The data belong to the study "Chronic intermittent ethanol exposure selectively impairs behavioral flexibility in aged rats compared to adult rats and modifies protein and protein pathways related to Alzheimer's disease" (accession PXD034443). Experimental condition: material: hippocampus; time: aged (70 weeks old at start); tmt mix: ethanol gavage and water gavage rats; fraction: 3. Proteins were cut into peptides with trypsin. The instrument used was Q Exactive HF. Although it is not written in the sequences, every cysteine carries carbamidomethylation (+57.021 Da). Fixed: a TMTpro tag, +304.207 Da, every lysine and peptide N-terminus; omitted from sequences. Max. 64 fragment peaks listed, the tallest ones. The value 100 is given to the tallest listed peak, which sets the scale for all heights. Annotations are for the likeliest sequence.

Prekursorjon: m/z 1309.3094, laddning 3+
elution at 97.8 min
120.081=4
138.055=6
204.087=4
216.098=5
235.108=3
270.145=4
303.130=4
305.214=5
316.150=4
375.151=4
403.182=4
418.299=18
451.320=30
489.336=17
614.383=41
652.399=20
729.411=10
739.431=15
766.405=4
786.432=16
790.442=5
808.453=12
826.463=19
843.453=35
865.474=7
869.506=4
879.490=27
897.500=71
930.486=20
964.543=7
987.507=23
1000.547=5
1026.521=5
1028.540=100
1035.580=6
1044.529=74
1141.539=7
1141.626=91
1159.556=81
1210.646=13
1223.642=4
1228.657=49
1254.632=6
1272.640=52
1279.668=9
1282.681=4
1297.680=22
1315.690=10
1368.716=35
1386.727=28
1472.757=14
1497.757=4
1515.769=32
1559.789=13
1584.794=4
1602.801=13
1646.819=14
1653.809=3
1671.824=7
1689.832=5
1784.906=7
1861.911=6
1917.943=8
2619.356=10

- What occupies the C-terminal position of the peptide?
  Lysine (K)

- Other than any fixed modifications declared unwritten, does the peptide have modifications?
  Yes. What should be reported: deamidation on N25.

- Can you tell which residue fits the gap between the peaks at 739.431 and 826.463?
  The gap comes to 87.032. The residue that fits is serine (S), residue mass 87.032.

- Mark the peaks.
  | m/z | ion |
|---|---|
| 451.320 | y1 |
| 614.383 | y2 |
| 729.411 | y3 |
| 786.432 | y4 |
| 843.453 | y5 |
| 930.486 | y6 |
| 987.507 | y7 |
| 1044.529 | y8 |
| 1159.556 | y9 |
| 1272.640 | y10 |
| 1472.757 | y12 |
| 1559.789 | y13 |
| 1646.819 | y14 |
| 1861.911 | y16 |
| 418.299 | b1 |
| 489.336 | b2 |
| 652.399 | b3 |
| 739.431 | b4 |
| 826.463 | b5 |
| 897.500 | b6 |
| 1028.540 | b7 |
| 1141.626 | b8 |
| 1228.657 | b9 |
| 1315.690 | b10 |
| 1386.727 | b11 |
| 1515.769 | b12 |
| 1602.801 | b13 |
| 1689.832 | b14 |
| 1917.943 | b16 |
| 1026.521 | y8-H2O |
| 1141.539 | y9-H2O |
| 1254.632 | y10-H2O |
| 808.453 | b5-H2O |
| 879.490 | b6-H2O |
| 1210.646 | b9-H2O |
| 1297.680 | b10-H2O |
| 1368.716 | b11-H2O |
| 1497.757 | b12-H2O |
| 1584.794 | b13-H2O |
| 1671.824 | b14-H2O |
| 1784.906 | b15-H2O |
| 869.506 | a6 |
| 1000.547 | a7 |
| 216.098 | internal SQ |
| 235.108 | internal AY |
| 303.130 | internal SQS |
| 316.150 | internal SLD |
| 375.151 | internal SSAE |
| 403.182 | internal SSLD |
| 120.081 | Imm-F |
| 305.214 | cleaved tag |

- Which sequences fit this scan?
  LAYSSAMLSSAESSLDFSQSSSLLN[Deamidated]GGSGGDYK, probability 99%

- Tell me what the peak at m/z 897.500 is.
  The identity of the m/z 897.500 peak is b6: the first 6 residues (LAYSSA), charge 1+.

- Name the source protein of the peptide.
  Neurofilament medium polypeptide (Nefm, P12839), residues 62 to 94.

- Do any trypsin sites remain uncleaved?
  None present.

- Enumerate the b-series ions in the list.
  b1, b2, b3, b4, b5, b6, b7, b8, b9, b10, b11, b12, b13, b14 and b16.